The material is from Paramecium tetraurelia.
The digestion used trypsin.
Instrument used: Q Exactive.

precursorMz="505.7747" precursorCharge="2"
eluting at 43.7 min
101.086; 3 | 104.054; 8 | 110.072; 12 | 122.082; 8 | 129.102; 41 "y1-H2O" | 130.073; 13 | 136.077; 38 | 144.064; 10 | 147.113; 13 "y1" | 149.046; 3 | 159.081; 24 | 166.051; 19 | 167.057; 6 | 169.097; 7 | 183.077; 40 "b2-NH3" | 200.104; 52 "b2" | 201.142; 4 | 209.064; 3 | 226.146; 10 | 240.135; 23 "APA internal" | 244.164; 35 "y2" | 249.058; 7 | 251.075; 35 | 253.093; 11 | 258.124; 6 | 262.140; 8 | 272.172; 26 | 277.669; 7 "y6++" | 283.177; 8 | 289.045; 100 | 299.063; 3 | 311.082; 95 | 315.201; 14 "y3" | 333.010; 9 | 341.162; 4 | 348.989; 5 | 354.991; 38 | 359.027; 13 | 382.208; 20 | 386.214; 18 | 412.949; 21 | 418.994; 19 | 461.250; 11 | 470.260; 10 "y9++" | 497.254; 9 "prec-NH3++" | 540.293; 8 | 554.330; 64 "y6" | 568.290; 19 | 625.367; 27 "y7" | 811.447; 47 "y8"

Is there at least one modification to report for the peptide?
None.

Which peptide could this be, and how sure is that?
AQWAPAAAPK 0.99

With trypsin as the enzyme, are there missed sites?
None were missed.

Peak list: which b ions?
b2.

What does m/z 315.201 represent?
The peak at m/z 315.201 is y3: the last 3 residues (APK), charge 1+.